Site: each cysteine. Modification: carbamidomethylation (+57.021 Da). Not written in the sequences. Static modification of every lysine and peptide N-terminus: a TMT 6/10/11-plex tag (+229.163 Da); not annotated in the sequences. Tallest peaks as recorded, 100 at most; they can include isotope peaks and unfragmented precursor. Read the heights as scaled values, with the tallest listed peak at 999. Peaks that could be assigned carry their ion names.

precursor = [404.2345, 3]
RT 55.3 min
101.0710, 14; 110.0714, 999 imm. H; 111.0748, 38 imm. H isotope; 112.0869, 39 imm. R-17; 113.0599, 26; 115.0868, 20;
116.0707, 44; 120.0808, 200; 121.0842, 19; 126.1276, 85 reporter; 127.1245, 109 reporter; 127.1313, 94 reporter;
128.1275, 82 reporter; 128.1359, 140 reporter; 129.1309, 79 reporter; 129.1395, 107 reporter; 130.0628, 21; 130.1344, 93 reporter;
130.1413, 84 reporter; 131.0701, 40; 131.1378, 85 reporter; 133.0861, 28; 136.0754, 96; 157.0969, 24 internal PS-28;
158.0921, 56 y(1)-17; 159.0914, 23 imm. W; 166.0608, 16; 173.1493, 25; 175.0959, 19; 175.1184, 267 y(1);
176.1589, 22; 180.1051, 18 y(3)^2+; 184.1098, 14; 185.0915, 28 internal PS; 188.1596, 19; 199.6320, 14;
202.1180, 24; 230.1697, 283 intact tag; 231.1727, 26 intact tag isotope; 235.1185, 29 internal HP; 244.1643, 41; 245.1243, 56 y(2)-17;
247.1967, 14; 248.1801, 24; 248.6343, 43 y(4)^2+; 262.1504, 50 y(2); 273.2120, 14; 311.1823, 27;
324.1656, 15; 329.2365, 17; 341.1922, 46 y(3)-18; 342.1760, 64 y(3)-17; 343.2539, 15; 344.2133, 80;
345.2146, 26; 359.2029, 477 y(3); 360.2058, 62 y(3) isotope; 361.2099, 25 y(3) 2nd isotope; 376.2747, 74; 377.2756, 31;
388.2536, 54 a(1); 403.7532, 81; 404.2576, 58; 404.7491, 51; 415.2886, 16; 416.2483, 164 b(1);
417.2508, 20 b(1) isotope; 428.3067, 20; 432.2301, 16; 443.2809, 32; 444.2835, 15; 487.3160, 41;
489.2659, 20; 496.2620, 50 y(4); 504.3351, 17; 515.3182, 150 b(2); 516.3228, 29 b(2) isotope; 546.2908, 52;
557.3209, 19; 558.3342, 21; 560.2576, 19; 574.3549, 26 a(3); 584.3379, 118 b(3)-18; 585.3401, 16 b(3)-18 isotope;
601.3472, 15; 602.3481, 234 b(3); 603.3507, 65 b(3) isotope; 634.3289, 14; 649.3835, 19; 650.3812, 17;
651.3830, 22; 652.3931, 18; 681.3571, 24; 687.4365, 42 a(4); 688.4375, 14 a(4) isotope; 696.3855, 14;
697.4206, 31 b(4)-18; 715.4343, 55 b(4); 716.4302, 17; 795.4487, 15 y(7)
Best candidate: WVSLHPSR, probability 0.99
Theoretical neutral mass: 1209.6821 Da; Error: -0.4 ppm; Cleavages seen: 7 of 7; From protein: Complement factor H (CFH, Q28085); Location: 71-78; Species: Bos taurus; Measured neutral mass: 1209.682 Da

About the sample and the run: Species sampled: Bos taurus. The proteins underwent trypsin digestion. Data acquired on Q Exactive Plus.